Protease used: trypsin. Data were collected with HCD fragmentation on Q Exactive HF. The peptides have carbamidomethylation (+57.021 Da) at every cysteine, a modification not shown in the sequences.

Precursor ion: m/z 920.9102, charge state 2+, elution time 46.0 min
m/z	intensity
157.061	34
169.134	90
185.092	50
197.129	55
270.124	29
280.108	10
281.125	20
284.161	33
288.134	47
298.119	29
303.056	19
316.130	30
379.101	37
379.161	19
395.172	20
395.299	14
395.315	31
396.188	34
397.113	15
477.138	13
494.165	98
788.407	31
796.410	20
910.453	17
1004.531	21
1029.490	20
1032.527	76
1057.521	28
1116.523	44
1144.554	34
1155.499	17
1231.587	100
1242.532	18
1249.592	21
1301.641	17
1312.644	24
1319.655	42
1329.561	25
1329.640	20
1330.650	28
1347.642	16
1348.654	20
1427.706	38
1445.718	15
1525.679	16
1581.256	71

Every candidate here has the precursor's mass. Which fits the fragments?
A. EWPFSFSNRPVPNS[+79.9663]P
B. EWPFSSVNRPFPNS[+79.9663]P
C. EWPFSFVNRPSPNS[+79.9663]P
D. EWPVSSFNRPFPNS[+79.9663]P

Option D.

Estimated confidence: 0.99
Marked peaks:
| m/z | ion |
|---|---|
| 1231.59 | y11-H3PO4 |
| 494.17 | y4 |
| 169.13 | internal-PV-CO |
| 197.13 | internal-PV |
| 185.09 | y2-H3PO4 |
| 288.13 | a2 |
| 1319.66 | a11 |
| 1427.71 | y13-H3PO4 |
| 379.10 | y3-H2O |
| 1144.55 | y10-H3PO4 |
| 396.19 | y4-H3PO4 |
| 284.16 | internal-PVS |
| 316.13 | b2 |
| 298.12 | b2-H2O |
| 1057.52 | y9-H3PO4 |
| 1330.65 | y12-H3PO4 |
| 1329.56 | y11 |
| 1348.65 | b11 isotope |
| 796.41 | y7-H3PO4 |
| 1329.64 | b11-H2O |
| 395.17 | b3-H2O |
| 1242.53 | y10 |
| 910.45 | y8-H3PO4 |
| 1155.50 | y9 |
| 1525.68 | y13 |
| 1347.64 | b11 |
| 397.11 | y3 |
| 477.14 | y4-NH3 |